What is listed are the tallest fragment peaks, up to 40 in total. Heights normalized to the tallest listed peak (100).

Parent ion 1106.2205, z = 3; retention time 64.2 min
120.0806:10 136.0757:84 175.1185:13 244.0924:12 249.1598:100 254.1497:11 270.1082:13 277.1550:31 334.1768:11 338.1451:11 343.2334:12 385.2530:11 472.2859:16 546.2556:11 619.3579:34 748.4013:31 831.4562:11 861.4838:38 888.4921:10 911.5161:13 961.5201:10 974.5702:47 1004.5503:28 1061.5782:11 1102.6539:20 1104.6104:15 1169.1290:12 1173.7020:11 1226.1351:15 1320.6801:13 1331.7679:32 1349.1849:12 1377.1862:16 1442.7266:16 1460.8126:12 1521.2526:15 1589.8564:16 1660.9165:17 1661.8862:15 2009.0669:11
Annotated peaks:
175.1185 → y1
385.2530 → y3
472.2859 → y4
619.3579 → y5
748.4013 → y6
861.4838 → y7
974.5702 → y8
1102.6539 → y9
1173.7020 → y10
1331.7679 → y12
1460.8126 → y13
1589.8564 → y14
1004.5503 → y18^2+
1104.6104 → y20^2+
1226.1351 → y22^2+
1377.1862 → y26^2+
277.1550 → b2
334.1768 → b3
546.2556 → b5-18
249.1598 → a2
244.0924 → DQ internal
120.0806 → Imm-F
136.0757 → Imm-Y
Proposed sequence: YIGTEGGGMDQSISFLAEEGTAKLIEFSPLR
Confidence: high, 99%
Other contenders: none in contention
Modifications: none
Formula: C147H230N36O49S
Intensity explained: 74%
Protein match: N-acetylgalactosamine kinase (GALK2, Q01415)
Protein positions: 181-211

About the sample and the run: The sample derives from Homo sapiens. Enzyme: trypsin. Frag. method: HCD.